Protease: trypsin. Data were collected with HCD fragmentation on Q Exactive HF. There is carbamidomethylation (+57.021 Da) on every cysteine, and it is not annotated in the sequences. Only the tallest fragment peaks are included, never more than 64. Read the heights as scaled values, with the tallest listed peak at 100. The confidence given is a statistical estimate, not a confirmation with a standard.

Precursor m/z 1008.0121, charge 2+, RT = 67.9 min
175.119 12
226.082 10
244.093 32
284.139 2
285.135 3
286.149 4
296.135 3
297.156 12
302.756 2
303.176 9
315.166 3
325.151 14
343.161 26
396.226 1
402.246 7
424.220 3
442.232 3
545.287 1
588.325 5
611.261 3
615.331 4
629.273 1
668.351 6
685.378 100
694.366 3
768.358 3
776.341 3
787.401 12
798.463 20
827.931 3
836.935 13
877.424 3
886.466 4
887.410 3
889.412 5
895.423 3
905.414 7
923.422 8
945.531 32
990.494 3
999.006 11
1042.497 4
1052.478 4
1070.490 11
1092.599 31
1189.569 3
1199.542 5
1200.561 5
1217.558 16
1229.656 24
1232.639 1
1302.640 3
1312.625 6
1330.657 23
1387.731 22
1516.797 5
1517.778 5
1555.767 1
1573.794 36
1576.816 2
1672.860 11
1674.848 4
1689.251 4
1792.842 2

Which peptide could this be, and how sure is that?
ENVVGEGTHFFIPWVQR, high, 99%

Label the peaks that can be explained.
y5 at 685.378; y13 at 1573.794; y7 at 945.531; b2 at 244.093; y8 at 1092.599; b3 at 343.161; y9 at 1229.656; y11 at 1387.731; y6 at 798.463; b11 at 1217.558; b3-H2O at 325.151; y14(2+) at 836.935; y13(2+) at 787.401; y1 at 175.119; b10 at 1070.490; parent-H2O(2+) at 999.006; y14 at 1672.860; b2-H2O at 226.082; y2 at 303.176; b9 at 923.422; y3 at 402.246; b9-H2O at 905.414; b12-H2O at 1312.625; y5-NH3 at 668.351; b11-H2O at 1199.542; y4 at 588.325; b10-H2O at 1052.478; y15(2+) at 886.466; a10 at 1042.497; y2-NH3 at 286.149; y9(2+) at 615.331; b4-H2O at 424.220; y11(2+) at 694.366; internal-HF at 285.135; y14-H2O(2+) at 827.931; a3 at 315.166; internal-GTH at 296.135; b4 at 442.232; a9 at 895.423; b8-H2O at 768.358; a11 at 1189.569; b6-NH3 at 611.261; internal-PW at 284.139; y13-H2O at 1555.767; internal-HFFI at 545.287